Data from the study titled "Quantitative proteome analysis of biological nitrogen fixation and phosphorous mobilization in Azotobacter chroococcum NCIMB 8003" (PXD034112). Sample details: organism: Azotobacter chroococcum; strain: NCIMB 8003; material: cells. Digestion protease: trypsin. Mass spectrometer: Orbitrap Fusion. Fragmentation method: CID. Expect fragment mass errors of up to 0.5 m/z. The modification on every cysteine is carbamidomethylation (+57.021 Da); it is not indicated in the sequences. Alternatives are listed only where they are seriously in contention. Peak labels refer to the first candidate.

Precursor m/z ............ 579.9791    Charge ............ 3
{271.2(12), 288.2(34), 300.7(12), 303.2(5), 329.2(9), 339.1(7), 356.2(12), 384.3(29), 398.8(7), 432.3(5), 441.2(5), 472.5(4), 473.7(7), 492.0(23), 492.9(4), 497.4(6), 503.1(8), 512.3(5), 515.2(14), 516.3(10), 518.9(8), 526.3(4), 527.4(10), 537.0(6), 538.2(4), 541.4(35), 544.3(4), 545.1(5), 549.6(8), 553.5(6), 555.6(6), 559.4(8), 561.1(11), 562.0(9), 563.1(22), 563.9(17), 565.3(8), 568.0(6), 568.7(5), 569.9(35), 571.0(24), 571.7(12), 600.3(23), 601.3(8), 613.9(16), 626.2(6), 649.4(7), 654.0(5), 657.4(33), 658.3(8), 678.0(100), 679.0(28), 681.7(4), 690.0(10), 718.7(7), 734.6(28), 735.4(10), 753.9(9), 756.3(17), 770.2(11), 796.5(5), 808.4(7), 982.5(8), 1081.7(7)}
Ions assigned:
m/z 303.2: y3+ +GAR
m/z 432.3: y4+ +E
m/z 600.3: y6+ +PA
m/z 300.7: y6++
m/z 657.4: y7+ +G
m/z 329.2: y7++
m/z 756.3: y8+ +V
m/z 613.9: y13++
m/z 649.4: y14++ +A
m/z 678.0: y15++ +G
m/z 734.6: y16++ +L
m/z 770.2: y17++ +A
m/z 271.2: b4+
m/z 384.3: b5+ +L
m/z 441.2: b6+ +G
m/z 512.3: b7+ +A
m/z 796.5: b10+ +AGR
m/z 398.8: b10++
m/z 982.5: b12+ +GE
m/z 492.0: b12++
m/z 1081.7: b13+ +V
m/z 541.4: b13++
m/z 569.9: b14++ +G
m/z 654.0: b16++ +PA
m/z 565.3: b8-H2O+
m/z 561.1: b14-H2O++
m/z 601.3: y6+ iso1
m/z 658.3: y7+ iso1
Suggested sequence: AGAALGAAGRGEVGPAEGAR, 99%
Mods: none
Elemental formula: C71H120N26O25
Monoisotopic mass: 1736.8918 Da
Error: +13.6 ppm
Backbone bonds with an ion: 11 of 19
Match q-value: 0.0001